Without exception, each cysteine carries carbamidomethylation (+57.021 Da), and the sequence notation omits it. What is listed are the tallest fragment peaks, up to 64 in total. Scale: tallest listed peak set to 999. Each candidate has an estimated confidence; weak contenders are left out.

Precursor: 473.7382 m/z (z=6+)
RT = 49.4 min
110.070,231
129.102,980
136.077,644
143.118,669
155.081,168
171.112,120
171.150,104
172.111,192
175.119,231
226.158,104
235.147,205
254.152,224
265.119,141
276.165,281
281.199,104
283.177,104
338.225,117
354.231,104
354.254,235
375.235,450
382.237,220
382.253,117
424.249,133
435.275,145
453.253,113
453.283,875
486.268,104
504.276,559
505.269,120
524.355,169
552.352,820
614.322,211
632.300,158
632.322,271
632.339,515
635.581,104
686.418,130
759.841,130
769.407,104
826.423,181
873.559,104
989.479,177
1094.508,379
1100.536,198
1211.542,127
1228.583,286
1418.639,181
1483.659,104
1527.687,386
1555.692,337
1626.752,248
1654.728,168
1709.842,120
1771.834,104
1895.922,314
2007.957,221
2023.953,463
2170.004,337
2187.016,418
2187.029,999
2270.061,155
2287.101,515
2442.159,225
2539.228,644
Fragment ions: none
Peptide call: not identified
Measured neutral mass: 2836.386 Da

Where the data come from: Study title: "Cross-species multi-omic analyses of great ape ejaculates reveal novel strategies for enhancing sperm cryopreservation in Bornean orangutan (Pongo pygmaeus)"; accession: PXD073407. Species listed for the study: Pan troglodytes and Pongo pygmaeus. Experimental condition: material: seminal plasma. Peptides were generated by digestion with trypsin. Source instrument: Orbitrap Fusion.